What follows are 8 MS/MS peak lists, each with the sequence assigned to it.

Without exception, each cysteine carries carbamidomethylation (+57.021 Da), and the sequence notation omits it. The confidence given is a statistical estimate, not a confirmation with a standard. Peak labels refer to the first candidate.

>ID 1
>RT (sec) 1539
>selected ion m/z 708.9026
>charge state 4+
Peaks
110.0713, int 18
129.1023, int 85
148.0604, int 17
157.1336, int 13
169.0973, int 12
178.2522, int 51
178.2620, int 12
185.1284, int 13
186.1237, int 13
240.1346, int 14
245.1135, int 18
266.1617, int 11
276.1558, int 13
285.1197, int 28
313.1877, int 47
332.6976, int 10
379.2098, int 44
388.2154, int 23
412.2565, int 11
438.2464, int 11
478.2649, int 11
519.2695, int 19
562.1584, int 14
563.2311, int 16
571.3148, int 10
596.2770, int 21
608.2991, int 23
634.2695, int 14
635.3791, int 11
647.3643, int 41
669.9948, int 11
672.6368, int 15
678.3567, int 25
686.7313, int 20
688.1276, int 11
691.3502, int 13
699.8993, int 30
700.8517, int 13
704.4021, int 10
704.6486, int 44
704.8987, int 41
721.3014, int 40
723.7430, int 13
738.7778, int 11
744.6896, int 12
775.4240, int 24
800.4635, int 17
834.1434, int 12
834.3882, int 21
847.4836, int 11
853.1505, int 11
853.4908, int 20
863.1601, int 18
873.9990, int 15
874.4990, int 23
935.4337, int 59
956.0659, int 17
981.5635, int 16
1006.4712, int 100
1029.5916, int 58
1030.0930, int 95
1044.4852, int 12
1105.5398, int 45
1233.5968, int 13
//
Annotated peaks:
* 1030.0930 = y18^2 13C
* 1029.5916 = y18^2
* 704.6486 = parent-NH3^4
* 379.2098 = b6-H2O^2
* 647.3643 = b5
* 704.8987 = parent-NH3^4 13C
* 775.4240 = b6
* 388.2154 = b6^2
* 874.4990 = y15^2 13C
* 686.7313 = y18^3
* 853.4908 = b22^3 13C
* 519.2695 = b4
* 148.0604 = y1
* 800.4635 = y14^2
* 873.9990 = y15^2
* 276.1558 = y2
* 834.1434 = b21^3
* 853.1505 = b22^3
* 478.2649 = b8-H2O^2
* 704.4021 = parent-H2O^4
Assignment: RAYQKQPTIFQNKKRVLLGETGKE
How sure: 0.90
Chemical formula: C126H210N38O36; Monoisotopic mass: 2831.5770 Da; Mass error: +1.5 ppm; Cleavages seen: 8 of 23; Observed mass: 2831.581 Da; Residues whose order the peaks leave open: R1-Q4, P7-I9, Q11-T21

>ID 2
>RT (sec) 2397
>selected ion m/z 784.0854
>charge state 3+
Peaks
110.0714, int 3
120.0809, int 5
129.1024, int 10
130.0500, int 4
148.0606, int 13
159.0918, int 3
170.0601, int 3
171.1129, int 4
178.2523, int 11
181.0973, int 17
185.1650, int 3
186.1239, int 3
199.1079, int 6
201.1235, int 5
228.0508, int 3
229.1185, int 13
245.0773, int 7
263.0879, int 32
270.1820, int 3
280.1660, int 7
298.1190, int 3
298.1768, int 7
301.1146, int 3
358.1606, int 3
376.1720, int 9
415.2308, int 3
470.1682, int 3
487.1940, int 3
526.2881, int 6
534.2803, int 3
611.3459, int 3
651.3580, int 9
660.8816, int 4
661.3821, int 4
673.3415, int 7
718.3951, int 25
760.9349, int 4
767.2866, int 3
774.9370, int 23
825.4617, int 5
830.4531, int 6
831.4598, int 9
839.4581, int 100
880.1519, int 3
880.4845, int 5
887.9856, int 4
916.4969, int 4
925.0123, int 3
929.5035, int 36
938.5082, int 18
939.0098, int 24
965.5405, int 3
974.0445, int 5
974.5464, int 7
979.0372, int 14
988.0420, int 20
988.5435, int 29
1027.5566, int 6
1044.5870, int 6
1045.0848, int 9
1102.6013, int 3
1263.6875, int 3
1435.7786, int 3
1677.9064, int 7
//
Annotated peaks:
* 839.4581 = b16^2
* 929.5035 = b18-H2O^2
* 263.0879 = y2
* 988.5435 = b19^2 13C
* 718.3951 = b14^2
* 939.0098 = b18^2 13C
* 774.9370 = b15^2
* 988.0420 = b19^2
* 938.5082 = b18^2
* 181.0973 = PT-H2O internal
* 979.0372 = b19-H2O^2
* 148.0606 = y1
* 229.1185 = DL internal
* 376.1720 = y3
* 651.3580 = b7
* 1045.0848 = b20^2 13C
* 673.3415 = y6
* 1677.9064 = b16
* 245.0773 = y2-H2O
* 280.1660 = PTV-H2O internal
* 298.1768 = PTV internal
* 199.1079 = PT internal
* 526.2881 = PTVID internal
* 830.4531 = b16-H2O^2
* 1044.5870 = b20^2
* 201.1235 = TV internal
* 120.0809 = imm. F
* 171.1129 = AV internal
* 661.3821 = b13^2 13C
* 130.0500 = y1-H2O
* 660.8816 = b13^2
* 887.9856 = b17^2
* 415.2308 = b5
* 611.3459 = b12^2
* 534.2803 = b6-H2O
* 1435.7786 = b14
* 358.1606 = y3-H2O
* 186.1239 = GK internal
* 110.0714 = imm. H
Assignment: TGAGKHVPRAVFVDLEPTVIDE
How sure: 0.99
Chemical formula: C105H168N28O33; Monoisotopic mass: 2349.2329 Da; Mass error: +0.6 ppm; Cleavages seen: 12 of 21; Observed mass: 2349.234 Da; Residues whose order the peaks leave open: T1-K5, H6-V7, P8-F12

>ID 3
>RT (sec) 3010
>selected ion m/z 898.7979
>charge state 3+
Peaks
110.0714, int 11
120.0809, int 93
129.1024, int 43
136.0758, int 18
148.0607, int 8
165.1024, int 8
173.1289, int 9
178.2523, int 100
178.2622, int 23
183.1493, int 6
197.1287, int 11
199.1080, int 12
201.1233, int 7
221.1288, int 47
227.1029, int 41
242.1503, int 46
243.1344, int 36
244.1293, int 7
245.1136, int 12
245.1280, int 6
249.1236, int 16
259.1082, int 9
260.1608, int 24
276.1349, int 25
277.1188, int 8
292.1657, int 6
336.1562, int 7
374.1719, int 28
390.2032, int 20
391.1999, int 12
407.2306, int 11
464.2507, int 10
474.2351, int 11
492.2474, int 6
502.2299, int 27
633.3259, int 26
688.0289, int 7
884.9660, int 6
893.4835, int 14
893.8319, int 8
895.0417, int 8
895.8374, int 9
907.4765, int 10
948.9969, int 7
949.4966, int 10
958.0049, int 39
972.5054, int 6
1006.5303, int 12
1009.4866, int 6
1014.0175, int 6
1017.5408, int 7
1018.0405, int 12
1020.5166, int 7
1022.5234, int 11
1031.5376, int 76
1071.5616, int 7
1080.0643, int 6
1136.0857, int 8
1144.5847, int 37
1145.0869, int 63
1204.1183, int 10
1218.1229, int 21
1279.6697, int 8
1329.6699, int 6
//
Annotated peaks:
* 120.0809 = imm. F
* 1031.5376 = b18^2
* 1145.0869 = b20^2 13C
* 221.1288 = a2
* 242.1503 = y2-H2O
* 227.1029 = PE internal
* 958.0049 = b17^2
* 1144.5847 = b20^2
* 243.1344 = y2-NH3
* 374.1719 = EFP internal
* 502.2299 = PEFQ internal
* 633.3259 = y5
* 276.1349 = FQ internal
* 260.1608 = y2
* 1218.1229 = b21^2
* 390.2032 = y3-NH3
* 136.0758 = imm. Y
* 249.1236 = b2
* 893.4835 = b16^2
* 199.1080 = PE-CO internal
* 391.1999 = FSGV internal
* 407.2306 = y3
* 474.2351 = b5-H2O
* 949.4966 = b17-NH3^2
* 464.2507 = a5
* 259.1082 = FE-H2O internal
* 277.1188 = FE internal
* 1071.5616 = b19-NH3^2
* 336.1562 = b3
* 948.9969 = b17-H2O^2
* 244.1293 = KD internal
* 884.9660 = b16-NH3^2
* 245.1280 = FP internal
* 292.1657 = YK internal
* 1080.0643 = b19^2
* 492.2474 = b5
Assignment: TFSGVYKKLTGKDVNFEFPEFQL
How sure: 0.90
Chemical formula: C128H188N28O36; Monoisotopic mass: 2693.3741 Da; Mass error: -0.8 ppm; Cleavages seen: 9 of 22; Observed mass: 2693.372 Da; Residues whose order the peaks leave open: T1-F2, G4-V5, Y6-F16, Q22-L23

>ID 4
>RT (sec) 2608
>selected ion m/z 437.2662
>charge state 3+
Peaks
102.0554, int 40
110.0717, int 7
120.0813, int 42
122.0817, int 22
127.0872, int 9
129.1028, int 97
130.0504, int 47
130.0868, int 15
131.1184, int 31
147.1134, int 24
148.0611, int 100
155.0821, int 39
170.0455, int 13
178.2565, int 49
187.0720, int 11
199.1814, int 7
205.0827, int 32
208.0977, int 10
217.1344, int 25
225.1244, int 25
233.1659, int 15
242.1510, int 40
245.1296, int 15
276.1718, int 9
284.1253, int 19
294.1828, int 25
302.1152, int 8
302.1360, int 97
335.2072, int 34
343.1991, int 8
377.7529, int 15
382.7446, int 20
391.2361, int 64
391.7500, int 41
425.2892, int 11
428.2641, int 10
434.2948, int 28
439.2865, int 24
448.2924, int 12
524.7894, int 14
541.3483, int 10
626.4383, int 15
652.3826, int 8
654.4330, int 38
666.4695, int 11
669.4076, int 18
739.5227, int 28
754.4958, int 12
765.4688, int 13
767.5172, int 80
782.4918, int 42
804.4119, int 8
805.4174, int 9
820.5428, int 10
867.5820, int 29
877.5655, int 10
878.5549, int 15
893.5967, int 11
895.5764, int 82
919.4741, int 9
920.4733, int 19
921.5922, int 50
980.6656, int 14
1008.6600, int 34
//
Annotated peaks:
* 148.0611 = y1
* 302.1360 = y3
* 895.5764 = b8
* 130.0504 = y1-H2O
* 782.4918 = b7
* 391.7500 = b7^2
* 242.1510 = b2
* 102.0554 = imm. E
* 155.0821 = PG internal
* 1008.6600 = b9
* 335.2072 = b6^2
* 205.0827 = y2
* 867.5820 = a8
* 225.1244 = b2-NH3
* 439.2865 = b8-H2O^2
* 382.7446 = b7-H2O^2
* 284.1253 = y3-H2O
* 669.4076 = b6
* 878.5549 = b8-NH3
* 980.6656 = a9
* 765.4688 = b7-NH3
* 448.2924 = b8^2
* 754.4958 = a7
* 187.0720 = y2-H2O
* 428.2641 = TAVR internal
* 877.5655 = b8-H2O
* 127.0872 = PG-CO internal
* 343.1991 = b3
* 652.3826 = b6-NH3
Assignment: IQTAVRLLLPGE
How sure: 0.99
Chemical formula: C59H104N16O17; Monoisotopic mass: 1308.7765 Da; Mass error: +0.2 ppm; Cleavages seen: 8 of 11; Observed mass: 1308.777 Da; Residues whose order the peaks leave open: I1-Q2, A4-R6

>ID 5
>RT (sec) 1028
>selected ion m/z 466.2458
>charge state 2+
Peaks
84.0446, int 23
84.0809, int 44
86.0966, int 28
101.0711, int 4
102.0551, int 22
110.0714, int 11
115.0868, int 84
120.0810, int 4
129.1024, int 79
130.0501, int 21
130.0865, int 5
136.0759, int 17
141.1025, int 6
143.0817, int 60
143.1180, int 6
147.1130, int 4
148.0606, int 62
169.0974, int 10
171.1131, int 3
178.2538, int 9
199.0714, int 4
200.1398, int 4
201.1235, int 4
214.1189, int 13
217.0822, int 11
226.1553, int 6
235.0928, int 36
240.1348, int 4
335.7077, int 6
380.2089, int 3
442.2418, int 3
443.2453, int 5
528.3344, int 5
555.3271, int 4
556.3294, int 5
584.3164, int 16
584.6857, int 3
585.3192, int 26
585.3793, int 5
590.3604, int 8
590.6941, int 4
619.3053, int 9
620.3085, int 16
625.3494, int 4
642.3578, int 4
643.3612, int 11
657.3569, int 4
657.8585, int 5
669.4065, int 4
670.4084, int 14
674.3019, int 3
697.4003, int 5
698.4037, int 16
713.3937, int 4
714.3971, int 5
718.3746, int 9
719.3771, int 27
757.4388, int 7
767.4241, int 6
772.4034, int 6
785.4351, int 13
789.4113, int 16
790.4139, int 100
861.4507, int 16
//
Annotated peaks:
* 115.0868 = a2
* 148.0606 = y1
* 143.0817 = b2
* 235.0928 = y2
* 86.0966 = imm. L/I
* 84.0446 = imm. E-H2O
* 102.0551 = imm. E
* 130.0501 = y1-H2O
* 789.4113 = y7
* 584.3164 = b6
* 214.1189 = b3
* 217.0822 = y2-H2O
* 718.3746 = y6
* 619.3053 = y5
* 697.4003 = b7
* 669.4065 = a7
* 442.2418 = AVRD internal
Assignment: AAAVRDISE
How sure: 0.99
Chemical formula: C38H66N12O15; Monoisotopic mass: 930.4771 Da; Mass error: -0.0 ppm; Cleavages seen: 6 of 8; Observed mass: 930.477 Da; Residues whose order the peaks leave open: R5-D6

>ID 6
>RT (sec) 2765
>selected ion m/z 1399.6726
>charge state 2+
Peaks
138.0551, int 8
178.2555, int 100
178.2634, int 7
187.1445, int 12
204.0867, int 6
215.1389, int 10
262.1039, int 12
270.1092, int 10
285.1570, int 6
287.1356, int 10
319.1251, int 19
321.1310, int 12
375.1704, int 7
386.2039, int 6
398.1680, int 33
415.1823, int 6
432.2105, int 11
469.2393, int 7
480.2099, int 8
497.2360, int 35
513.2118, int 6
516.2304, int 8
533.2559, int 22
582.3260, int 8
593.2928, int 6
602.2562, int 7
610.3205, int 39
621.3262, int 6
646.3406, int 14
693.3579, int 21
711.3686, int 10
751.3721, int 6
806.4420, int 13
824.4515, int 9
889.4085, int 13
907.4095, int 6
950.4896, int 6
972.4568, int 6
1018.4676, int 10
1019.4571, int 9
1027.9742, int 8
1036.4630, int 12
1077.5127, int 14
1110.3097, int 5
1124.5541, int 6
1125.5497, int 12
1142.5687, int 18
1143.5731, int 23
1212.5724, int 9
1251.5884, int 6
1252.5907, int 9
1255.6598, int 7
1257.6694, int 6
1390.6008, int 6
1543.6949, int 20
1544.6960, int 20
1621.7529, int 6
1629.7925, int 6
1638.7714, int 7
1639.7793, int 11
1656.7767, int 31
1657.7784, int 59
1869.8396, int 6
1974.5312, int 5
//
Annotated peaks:
* 1657.7784 = b16 13C
* 610.3205 = PDGQVI internal
* 497.2360 = PDGQV internal
* 398.1680 = PDGQ internal
* 1656.7767 = b16
* 1143.5731 = y11 13C
* 533.2559 = y5
* 1544.6960 = b15 13C
* 1543.6949 = b15
* 319.1251 = y3
* 1142.5687 = y11
* 646.3406 = y6
* 889.4085 = b10-H2O
* 262.1039 = y2
* 1036.4630 = b11
* 1125.5497 = y11-NH3
* 1639.7793 = b16-H2O 13C
* 432.2105 = y4
* 270.1092 = PDG internal
* 1252.5907 = b13 13C
* 516.2304 = y5-NH3
* 602.2562 = b7-H2O
* 1255.6598 = y12
* 1638.7714 = b16-H2O
* 375.1704 = b4
* 1124.5541 = y11-H2O
* 285.1570 = GQV internal
* 1251.5884 = b13
* 415.1823 = y4-NH3
* 386.2039 = TIGN internal
Assignment: MATAASSSSLEKSYELPDGQVITIGNE
How sure: 0.90
Chemical formula: C118H192N30O46S; Monoisotopic mass: 2797.3328 Da; Mass error: -0.8 ppm; Cleavages seen: 10 of 26; Observed mass: 2797.331 Da; Residues whose order the peaks leave open: M1-A4, A5-E11, K12-S13, Y14-E15, P17-V21, N26-E27

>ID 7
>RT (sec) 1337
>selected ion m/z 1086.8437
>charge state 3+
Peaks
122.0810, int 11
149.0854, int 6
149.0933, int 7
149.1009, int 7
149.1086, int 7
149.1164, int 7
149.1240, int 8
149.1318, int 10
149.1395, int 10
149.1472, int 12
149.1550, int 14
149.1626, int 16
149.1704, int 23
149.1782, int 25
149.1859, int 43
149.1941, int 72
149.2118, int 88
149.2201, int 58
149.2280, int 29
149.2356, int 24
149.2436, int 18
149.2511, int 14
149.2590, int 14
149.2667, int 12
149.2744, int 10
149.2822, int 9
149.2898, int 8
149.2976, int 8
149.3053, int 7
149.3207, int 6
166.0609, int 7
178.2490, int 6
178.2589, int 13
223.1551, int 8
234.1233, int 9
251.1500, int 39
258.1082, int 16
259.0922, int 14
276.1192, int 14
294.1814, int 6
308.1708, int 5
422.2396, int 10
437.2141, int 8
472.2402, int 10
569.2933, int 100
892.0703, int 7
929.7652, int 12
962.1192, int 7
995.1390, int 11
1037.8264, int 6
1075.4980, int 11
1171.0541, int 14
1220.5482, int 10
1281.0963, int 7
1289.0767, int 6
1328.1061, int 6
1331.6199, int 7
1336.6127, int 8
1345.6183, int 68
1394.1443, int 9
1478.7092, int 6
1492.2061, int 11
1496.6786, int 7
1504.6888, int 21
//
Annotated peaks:
* 569.2933 = y5
* 1345.6183 = b27^2
* 251.1500 = b2
* 1504.6888 = y30^2
* 258.1082 = y2-H2O
* 259.0922 = y2-NH3
* 1171.0541 = b24^2
* 276.1192 = y2
* 1492.2061 = b30^2
* 472.2402 = y4
* 422.2396 = PPVQ internal
* 1394.1443 = b28^2
* 437.2141 = b4
* 223.1551 = a2
* 1336.6127 = b27-H2O^2
* 1281.0963 = b26^2
* 294.1814 = PPV internal
* 308.1708 = b3
Assignment: LHGEGSSSGKATGDETGAKVERADGYEPPVQE
How sure: 0.90
Chemical formula: C135H212N40O54; Monoisotopic mass: 3257.5073 Da; Mass error: +0.6 ppm; Cleavages seen: 8 of 31; Observed mass: 3257.509 Da; Residues whose order the peaks leave open: L1-H2, G5-D24, G25-Y26, P29-V30, Q31-E32

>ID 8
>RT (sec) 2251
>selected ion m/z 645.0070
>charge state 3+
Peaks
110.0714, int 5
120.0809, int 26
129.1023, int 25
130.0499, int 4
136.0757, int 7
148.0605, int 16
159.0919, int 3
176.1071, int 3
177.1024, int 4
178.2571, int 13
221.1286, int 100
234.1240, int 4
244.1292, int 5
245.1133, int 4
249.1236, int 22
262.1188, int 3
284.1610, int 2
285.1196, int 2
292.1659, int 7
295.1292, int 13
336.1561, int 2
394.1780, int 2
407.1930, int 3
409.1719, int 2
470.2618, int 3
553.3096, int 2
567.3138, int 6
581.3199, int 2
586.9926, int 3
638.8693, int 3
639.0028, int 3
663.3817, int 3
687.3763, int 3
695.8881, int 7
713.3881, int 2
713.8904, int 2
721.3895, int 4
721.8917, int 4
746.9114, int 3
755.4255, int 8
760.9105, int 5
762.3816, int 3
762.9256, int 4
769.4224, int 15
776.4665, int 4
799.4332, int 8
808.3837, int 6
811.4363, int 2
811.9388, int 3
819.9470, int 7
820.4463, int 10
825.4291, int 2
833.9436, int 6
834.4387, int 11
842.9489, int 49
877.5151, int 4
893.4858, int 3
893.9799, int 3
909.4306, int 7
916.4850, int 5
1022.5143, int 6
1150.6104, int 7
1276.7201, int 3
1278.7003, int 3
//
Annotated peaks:
* 221.1286 = a2
* 842.9489 = y15^2
* 120.0809 = imm. F
* 249.1236 = b2
* 148.0605 = y1
* 295.1292 = y2
* 834.4387 = y15-NH3^2
* 820.4463 = b15^2 13C
* 799.4332 = y14^2
* 1150.6104 = y10
* 819.9470 = b15^2
* 136.0757 = imm. Y
* 909.4306 = y8
* 292.1659 = YK internal
* 1022.5143 = y9
* 808.3837 = y7
* 833.9436 = y15-H2O^2
* 244.1292 = KD internal
* 916.4850 = y16^2
* 762.9256 = b14^2
* 721.8917 = y12^2 13C
* 130.0499 = y1-H2O
* 234.1240 = NF-CO internal
* 721.3895 = y12^2
* 893.9799 = b16^2 13C
* 811.9388 = b15-NH3^2 13C
* 262.1188 = NF internal
* 1278.7003 = y11
* 639.0028 = parent-H2O^3
* 407.1930 = SGVY internal
* 893.4858 = b16^2
* 336.1561 = b3
* 713.8904 = b13^2 13C
* 409.1719 = y3
* 811.4363 = b15-NH3^2
* 713.3881 = b13^2
Assignment: TFSGVYKKLTGKDVNFE
How sure: 0.99
Chemical formula: C89H137N21O27; Monoisotopic mass: 1931.9993 Da; Mass error: -0.1 ppm; Cleavages seen: 13 of 16; Observed mass: 1931.999 Da; Residues whose order the peaks leave open: G4-V5, G11-D13

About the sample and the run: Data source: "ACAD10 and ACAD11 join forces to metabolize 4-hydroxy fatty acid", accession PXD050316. The sample originates from Homo sapiens. HA/SBP-tagged ACAD10 affinity-purified from HepG2 lysate with anti-HA or streptavidin beads; S-Trap digestion with trypsin/LysC; nano-LC reversed-phase C18 gradient; Orbitrap Fusion Lumos DDA with HCD, Orbitrap MS1/MS2; Proteome Discoverer Sequest search. Experimental condition: material: cell lysate affinity pull-down; extract: anti-HA pull-down. Peptides were fragmented with HCD and the spectra were recorded on Orbitrap Fusion Lumos.